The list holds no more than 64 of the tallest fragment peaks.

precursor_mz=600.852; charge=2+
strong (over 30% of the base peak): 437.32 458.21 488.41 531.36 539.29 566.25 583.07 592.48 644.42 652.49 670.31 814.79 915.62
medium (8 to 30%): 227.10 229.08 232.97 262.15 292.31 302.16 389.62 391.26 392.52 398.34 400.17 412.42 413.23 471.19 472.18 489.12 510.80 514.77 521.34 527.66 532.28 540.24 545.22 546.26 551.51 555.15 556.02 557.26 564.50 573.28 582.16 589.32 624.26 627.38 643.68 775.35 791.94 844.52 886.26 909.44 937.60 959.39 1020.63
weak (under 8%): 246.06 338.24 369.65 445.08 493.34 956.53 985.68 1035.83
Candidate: ATITGLLDGLAR
Confidence: confident
Mods: none | Formula: C52H93N15O17 | Calculated mass: 1199.6874 Da | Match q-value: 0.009 | Protein: HTH-type transcriptional repressor YetL (yetL, O31541) | Residues: 86-97 | Organism: Bacillus subtilis
Interpreted peaks: 246.06 y2, 398.34 y4-H2O, 458.21 y9^2, 531.36 y5, 532.28 y5 13C, 627.38 y6-NH3, 644.42 y6, 652.49 b7-H2O, 915.62 y9, 937.60 b10-H2O

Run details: The sample was sourced from Bacillus subtilis subsp. subtilis str. 168. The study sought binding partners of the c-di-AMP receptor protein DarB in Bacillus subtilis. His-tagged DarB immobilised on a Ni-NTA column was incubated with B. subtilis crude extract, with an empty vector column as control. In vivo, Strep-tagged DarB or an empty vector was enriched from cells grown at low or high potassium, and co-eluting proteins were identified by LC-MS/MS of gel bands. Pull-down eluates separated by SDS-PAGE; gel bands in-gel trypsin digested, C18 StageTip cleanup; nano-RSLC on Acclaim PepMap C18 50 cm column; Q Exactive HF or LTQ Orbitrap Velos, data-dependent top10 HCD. Sample conditions: strain: 168; material: affinity pull-down eluate; extract: SDS-PAGE gel band, in-gel trypsin digest. Digestion was done with trypsin. Dissociation method: CID. Fragment masses are of low resolution, good to about 0.5 m/z.